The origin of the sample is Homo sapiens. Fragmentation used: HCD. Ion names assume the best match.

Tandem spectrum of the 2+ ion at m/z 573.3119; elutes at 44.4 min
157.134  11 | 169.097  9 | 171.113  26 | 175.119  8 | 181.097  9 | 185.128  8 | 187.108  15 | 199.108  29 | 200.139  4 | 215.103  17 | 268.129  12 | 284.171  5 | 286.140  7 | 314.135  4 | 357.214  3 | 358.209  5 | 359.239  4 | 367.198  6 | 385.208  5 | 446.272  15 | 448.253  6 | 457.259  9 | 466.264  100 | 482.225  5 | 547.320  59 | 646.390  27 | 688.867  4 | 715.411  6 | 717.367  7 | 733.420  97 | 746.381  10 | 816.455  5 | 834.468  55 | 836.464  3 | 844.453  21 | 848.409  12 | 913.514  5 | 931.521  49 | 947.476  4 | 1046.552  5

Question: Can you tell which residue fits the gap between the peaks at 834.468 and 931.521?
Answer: The difference is 97.053, which corresponds to proline (P), residue mass 97.053.

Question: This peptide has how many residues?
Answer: The peptide has 11 residues.

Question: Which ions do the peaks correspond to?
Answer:
y(1) +R: 175.119
y(3) +AL: 359.239
y(4) +S: 446.272
y(5) +T: 547.320
y(6) +V: 646.390
y(7) +S: 733.420
y(8) +T: 834.468
y(9) +P: 931.521
y(9)^2+: 466.264
y(10) +D: 1046.552
b(2) +VD: 215.103
y(7)-H2O: 715.411
y(7)-H2O^2+: 358.209
y(8)-H2O: 816.455
y(9)-H2O: 913.514
y(9)-H2O^2+: 457.259
b(5)-H2O: 482.225
a(2): 187.108
AL-CO internal: 157.134
PT-CO internal: 171.113
PT-H2O internal: 181.097
AL internal: 185.128
PT internal: 199.108
PTS-H2O internal: 268.129
PTS internal: 286.140
DPT internal: 314.135
PTSV internal: 385.208

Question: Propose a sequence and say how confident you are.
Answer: VDPTSVTSALR (prob. 99%)

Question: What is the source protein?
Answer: Heat shock protein beta-7 (HSPB7, Q9UBY9), residues 132 to 142.

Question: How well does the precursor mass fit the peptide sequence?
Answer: Compared with the calculated m/z (573.3117), the error amounts to +0.4 ppm.

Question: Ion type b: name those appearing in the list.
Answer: b2.